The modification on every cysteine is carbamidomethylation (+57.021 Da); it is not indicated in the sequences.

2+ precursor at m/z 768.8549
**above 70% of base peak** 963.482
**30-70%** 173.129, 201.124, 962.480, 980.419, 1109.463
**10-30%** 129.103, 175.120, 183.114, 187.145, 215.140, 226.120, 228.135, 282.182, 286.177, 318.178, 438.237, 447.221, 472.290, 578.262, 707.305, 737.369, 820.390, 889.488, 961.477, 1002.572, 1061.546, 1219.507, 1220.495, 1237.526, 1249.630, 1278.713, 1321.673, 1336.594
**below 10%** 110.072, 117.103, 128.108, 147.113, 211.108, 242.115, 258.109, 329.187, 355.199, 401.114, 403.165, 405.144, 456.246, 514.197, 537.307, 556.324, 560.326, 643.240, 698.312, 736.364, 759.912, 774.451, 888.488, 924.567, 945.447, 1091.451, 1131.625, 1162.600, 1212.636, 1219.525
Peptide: VTVQECLEMEGNK
How sure: very strong, 99%
Chemical formula: C62H105N17O24S2
Calculated monoisotopic mass: 1535.6960 Da
Mass error: -0.5 ppm
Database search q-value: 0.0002
Source protein: (2E,6E)-farnesyl diphosphate synthase (SRIMR7_05800, A0ABY3YV57)
Interpreted peaks:
  129.103 y1-H2O
  147.113 y1
  173.129 a2
  183.114 b2-H2O
  201.124 b2
  282.182 b3-H2O
  318.178 y3
  403.165 internal ECL
  447.221 y4
  578.262 y5
  707.305 y6
  820.390 y7
  980.419 y8
  1091.451 y9-H2O
  1109.463 y9
  1219.507 y10-H2O
  1220.495 y10-NH3
  1237.526 y10
  1336.594 y11

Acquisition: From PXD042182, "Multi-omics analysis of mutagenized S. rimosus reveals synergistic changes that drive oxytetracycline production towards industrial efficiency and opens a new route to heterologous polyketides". The sample comes from Streptomyces rimosus subsp. rimosus. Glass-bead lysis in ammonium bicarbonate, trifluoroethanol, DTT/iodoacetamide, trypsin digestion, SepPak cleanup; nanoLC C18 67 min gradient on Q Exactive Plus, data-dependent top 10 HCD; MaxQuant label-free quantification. The proteins were cleaved with trypsin. Multiply charged fragments may be listed at their singly charged m/z, since the data were charge-deconvoluted.